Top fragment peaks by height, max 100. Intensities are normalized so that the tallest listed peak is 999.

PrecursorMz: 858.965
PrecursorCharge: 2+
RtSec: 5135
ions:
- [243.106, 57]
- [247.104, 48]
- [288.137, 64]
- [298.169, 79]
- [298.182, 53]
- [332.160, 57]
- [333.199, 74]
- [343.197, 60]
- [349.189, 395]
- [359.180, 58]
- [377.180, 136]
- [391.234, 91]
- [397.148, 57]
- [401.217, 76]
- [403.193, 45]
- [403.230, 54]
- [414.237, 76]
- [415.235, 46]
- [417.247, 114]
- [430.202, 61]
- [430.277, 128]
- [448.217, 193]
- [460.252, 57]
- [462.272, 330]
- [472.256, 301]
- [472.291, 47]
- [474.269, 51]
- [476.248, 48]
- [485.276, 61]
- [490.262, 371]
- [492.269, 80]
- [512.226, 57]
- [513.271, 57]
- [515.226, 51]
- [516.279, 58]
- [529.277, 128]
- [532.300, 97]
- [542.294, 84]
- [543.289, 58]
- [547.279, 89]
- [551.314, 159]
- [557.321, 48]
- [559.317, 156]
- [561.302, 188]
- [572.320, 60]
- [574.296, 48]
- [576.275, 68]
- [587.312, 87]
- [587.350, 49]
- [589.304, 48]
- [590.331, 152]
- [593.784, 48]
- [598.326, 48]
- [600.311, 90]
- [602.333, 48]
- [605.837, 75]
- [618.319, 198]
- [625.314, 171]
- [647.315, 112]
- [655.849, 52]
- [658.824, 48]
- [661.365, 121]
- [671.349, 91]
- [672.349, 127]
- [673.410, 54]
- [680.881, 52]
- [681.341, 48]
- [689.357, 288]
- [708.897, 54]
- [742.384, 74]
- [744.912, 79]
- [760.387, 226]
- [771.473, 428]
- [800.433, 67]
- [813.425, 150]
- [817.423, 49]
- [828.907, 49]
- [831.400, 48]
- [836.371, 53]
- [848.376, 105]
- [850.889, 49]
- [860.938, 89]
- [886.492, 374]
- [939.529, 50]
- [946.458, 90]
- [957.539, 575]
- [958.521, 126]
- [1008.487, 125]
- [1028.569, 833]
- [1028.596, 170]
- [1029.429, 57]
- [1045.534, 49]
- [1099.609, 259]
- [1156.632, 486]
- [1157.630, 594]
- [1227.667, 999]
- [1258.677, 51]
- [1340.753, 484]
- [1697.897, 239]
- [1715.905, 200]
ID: ASAFLAGAAADVLEVGVR
ID confidence: 99%
Modifications: none
Elemental formula: C76H125N21O24
Calculated monoisotopic mass: 1715.9206 Da
Explained intensity: 63%
Cleavages seen: 11 of 17
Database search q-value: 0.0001
Protein: Vitellogenin-1-like (LOC116055247, A0A8D0DBR7)
Position in protein: 666-683
Precursor neutral mass: 1715.915 Da
Peak labels: y13 (1227.667), y10 (1028.569), y12 iso1 (1157.630), y9 (957.539), y12 (1156.632), y14 (1340.753), y7 (771.473), a4 (349.189), y8 (886.492), b5 (490.262), a5 (462.272), b5-H2O (472.256), b8 (689.357), y11 (1099.609), b9 (760.387), b7 (618.319), b6 (561.302), y5 (559.317), a7 (590.331), b10-H2O (813.425), b4 (377.180), y4 (430.277), a8 (661.365), b8-H2O (671.349), b7-H2O (600.311), b11 (946.458), y5-NH3 (542.294), b9-H2O (742.384), b6-H2O (543.289), int AFLA (403.230), y9-H2O (939.529), b12 (1045.534)

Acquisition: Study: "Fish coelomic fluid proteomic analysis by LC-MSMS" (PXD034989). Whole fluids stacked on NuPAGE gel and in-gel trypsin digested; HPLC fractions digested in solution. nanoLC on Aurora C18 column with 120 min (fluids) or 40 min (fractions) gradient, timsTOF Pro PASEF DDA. Proteins were digested with trypsin. The data come from timsTOF Pro.